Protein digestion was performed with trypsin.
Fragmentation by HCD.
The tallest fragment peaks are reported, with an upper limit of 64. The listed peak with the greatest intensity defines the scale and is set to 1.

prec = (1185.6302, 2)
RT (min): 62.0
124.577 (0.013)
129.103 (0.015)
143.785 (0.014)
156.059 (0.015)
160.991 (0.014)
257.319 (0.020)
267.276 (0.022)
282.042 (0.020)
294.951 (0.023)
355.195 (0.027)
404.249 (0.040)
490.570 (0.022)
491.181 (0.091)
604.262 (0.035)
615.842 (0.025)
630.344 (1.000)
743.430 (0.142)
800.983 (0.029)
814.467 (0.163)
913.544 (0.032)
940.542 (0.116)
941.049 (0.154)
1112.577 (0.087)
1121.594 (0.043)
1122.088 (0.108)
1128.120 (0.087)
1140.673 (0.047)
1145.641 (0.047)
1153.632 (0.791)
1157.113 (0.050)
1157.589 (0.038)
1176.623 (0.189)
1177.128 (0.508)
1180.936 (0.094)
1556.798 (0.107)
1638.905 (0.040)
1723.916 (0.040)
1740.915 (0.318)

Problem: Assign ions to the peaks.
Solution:
ion	m/z
y3 +KEK	404.25
y5 +PE	630.34
y6 +I	743.43
y7 +A	814.47
y8 +V	913.54
y10 +NL	1140.67
y14	1638.91
y16(2+) +LK	940.54
y19(2+) +IM[+15.9949]D	1128.12
b4	491.18
b5 +L	604.26
b13	1556.80
b15 +AI	1740.92
b19(2+)	1112.58
y1-18	129.10
prec-64(2+)	1153.63
prec-18(2+)	1176.62
prec-17(2+)	1177.13
internal PEK	355.20
y16(2+) isotope	941.05

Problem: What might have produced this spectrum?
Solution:
1. DIM[+15.9949]DLKQELQNLVAIPEKEK: 99%

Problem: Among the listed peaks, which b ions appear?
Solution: b4, b5, b13, b15 and b19.

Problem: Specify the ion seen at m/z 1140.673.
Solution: m/z 1140.673, ion y10, the last 10 residues (NLVAIPEKEK), charge 1+.

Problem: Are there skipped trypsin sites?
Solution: Count: 2. Location: after K6 and K18.